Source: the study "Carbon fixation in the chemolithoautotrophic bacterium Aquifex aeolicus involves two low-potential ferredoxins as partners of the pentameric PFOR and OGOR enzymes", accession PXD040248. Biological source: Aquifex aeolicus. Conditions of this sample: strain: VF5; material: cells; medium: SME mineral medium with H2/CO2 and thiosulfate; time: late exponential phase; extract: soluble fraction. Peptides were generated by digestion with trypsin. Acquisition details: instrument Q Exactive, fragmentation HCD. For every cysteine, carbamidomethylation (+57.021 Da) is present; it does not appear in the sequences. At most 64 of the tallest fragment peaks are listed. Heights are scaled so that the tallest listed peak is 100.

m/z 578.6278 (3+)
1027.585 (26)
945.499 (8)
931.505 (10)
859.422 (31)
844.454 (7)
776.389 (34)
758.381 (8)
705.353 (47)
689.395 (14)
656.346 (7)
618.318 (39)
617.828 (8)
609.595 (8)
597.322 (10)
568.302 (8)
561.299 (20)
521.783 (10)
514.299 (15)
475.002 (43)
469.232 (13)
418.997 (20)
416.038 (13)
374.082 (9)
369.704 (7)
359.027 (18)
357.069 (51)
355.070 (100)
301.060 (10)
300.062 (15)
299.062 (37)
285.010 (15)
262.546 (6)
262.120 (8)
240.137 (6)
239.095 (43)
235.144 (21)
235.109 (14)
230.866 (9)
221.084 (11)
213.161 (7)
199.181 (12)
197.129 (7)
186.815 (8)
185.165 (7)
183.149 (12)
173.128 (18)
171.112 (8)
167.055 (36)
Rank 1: DFKPLEEVASGGELSR (90%)
Mods: none
Formula: C75H120N20O27
Monoisotopic mass: 1732.8632 Da
Cleavages seen: 5 of 15
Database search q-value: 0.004
Protein match: DNA repair protein RecN (recN, O66834)
Location: 393-408
Protein's organism: Aquifex aeolicus
Peak identities:
* 235.11 = a2+
* 469.23 = internal PLEE
* 561.30 = y5+
* 568.30 = internal PLEEV
* 618.32 = y6+
* 705.35 = y7+
* 758.38 = y8-H2O+
* 776.39 = y8+
* 859.42 = b7+